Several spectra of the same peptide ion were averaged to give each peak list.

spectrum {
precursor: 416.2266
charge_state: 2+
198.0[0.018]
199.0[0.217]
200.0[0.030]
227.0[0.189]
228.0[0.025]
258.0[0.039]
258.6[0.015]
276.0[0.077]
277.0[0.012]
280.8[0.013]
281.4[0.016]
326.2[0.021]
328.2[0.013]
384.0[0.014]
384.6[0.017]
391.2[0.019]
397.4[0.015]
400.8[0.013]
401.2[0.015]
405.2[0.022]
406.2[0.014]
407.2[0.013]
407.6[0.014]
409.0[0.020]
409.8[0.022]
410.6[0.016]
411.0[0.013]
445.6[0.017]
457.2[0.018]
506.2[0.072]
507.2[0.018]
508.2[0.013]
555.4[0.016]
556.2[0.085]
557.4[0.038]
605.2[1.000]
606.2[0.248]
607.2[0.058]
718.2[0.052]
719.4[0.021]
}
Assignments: 276.0 (y2), 506.2 (y4), 605.2 (y5), 718.2 (y6), 227.0 (b2), 326.2 (b3), 556.2 (b5), 258.0 (y2-H2O), 199.0 (a2), 507.2 (y4 iso1), 606.2 (y5 iso1)
Candidates:
1) ILVDDEK (0.99)
Theoretical neutral mass: 830.4385 Da | Cleavages seen: 4 of 6 | Order not fixed by the main ion series: E6-K7

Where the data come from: In terms of species, the sample is from Danio rerio. Fragmentation | CID. Fragment tolerance: 0.5 m/z.